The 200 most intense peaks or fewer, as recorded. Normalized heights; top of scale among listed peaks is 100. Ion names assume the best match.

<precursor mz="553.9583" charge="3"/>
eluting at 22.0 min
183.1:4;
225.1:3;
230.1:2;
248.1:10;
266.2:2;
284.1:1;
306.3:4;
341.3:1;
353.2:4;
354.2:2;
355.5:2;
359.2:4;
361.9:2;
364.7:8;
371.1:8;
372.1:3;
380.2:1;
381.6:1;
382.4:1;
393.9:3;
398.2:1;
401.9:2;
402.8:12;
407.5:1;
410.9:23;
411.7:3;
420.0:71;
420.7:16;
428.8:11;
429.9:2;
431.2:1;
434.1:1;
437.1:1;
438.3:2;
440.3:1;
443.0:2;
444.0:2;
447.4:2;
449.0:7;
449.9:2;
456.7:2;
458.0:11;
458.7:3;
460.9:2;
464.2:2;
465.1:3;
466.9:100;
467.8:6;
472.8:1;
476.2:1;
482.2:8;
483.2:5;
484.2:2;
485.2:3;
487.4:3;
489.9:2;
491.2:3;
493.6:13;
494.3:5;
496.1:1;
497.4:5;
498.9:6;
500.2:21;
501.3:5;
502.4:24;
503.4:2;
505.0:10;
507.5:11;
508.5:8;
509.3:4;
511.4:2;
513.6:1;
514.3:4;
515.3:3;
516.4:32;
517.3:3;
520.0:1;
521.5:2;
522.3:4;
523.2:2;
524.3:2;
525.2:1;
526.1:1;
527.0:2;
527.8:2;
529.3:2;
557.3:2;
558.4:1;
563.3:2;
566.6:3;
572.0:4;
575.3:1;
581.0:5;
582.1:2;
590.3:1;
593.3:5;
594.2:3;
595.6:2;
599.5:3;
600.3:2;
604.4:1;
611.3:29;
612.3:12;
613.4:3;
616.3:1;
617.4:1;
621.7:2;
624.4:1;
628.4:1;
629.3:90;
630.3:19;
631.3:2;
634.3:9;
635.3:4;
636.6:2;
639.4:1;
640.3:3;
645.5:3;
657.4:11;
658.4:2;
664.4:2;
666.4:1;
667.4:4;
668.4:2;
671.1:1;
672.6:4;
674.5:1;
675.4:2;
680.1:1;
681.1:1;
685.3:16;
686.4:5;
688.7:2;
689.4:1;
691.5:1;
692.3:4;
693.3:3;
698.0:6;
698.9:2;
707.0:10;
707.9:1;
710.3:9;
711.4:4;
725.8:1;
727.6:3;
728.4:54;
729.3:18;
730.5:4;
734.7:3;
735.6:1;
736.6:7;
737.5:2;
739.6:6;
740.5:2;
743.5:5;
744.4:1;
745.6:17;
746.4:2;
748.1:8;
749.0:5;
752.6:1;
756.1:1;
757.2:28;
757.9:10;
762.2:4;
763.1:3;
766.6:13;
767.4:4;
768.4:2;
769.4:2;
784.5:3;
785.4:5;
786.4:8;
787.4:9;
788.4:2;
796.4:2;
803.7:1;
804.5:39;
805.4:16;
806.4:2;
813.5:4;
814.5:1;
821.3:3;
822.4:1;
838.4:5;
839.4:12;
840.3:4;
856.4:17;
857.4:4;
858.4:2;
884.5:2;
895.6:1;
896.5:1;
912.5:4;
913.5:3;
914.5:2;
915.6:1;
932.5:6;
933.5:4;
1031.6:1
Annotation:
y3+ +SHK	371.1
y4+ +E	500.2
y5+ +E	629.3
y6+ +V	728.4
y6++	364.7
y7+ +Q	856.4
y7++	428.8
y12++	745.6
b5+	529.3
b7+ +FK	804.5
b7++	402.8
b8+ +Q	932.5
b8++	466.9
b9++ +V	516.4
y3-H2O+	353.2
y4-H2O+	482.2
y5-H2O+	611.3
y6-H2O+	710.3
y7-NH3+	839.4
b7-NH3+	787.4
b9-H2O++	507.5
y3+ isotope	372.1
y5-H2O+ isotope	612.3
y6+ isotope	729.3
b7-NH3+ isotope	788.4
b7+ isotope	805.4
y7-NH3+ isotope	840.3
y7+ isotope	857.4
b8+ isotope	933.5
Hits:
* GLETKFKQVEESHK [0.98]
PTMs: none
Chemical formula: C73H118N20O24
Precursor error: -5.8 ppm
Matched intensity: 45%
Backbone bonds with an ion: 7 of 13
Order taken from the database: G1-L2, E3-K5, F6-K7, S12-K14

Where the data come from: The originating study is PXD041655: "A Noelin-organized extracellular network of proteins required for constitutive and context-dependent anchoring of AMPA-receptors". Organisms in this study: Mus musculus and Rattus norvegicus. Experimental condition: method: Orbitrap Elite, nanoLC-MS/MS, CID top-10, positive; genotype: wild type; treatment: affinity purification with anti-His-tag antibody. Digestion enzyme: trypsin. How were the ions fragmented? By CID. Fragments were measured at unit resolution, so match them within 0.5 m/z.